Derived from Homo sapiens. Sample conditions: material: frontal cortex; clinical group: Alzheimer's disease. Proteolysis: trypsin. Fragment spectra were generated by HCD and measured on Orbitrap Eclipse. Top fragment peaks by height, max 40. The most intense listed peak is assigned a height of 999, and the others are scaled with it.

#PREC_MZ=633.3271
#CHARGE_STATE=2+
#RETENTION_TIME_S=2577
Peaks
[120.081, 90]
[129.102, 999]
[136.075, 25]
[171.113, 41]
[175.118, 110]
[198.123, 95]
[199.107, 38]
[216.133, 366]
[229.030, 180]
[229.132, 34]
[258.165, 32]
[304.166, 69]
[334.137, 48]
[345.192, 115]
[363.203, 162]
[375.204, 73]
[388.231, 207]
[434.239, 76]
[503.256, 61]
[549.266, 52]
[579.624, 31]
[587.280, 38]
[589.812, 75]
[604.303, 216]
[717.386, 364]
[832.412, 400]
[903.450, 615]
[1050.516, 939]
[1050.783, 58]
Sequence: SKFADLTDAAAR
How sure: almost certain
Elemental formula: C54H88N16O19
Mass error: -1.2 ppm
Share of listed intensity explained: 73%
Protein: Glial fibrillary acidic protein (GFAP, P14136)
Location: 259-270
Species: Homo sapiens
Observed mass: 1264.640 Da
Residues whose order the peaks leave open: none
Assignments: y1 at 175.118; y4 at 388.231; y5 at 503.256; y6 at 604.303; y7 at 717.386; y8 at 832.412; y9 at 903.450; y10 at 1050.516; y11 2+ at 589.812; b2 at 216.133; b3 at 363.203; b4 at 434.239; b5 at 549.266; y2-NH3 at 229.132; y6-NH3 at 587.280; b2-H2O at 198.123; b2-NH3 at 199.107; b3-H2O at 345.192; int. FAD at 334.137; immonium F at 120.081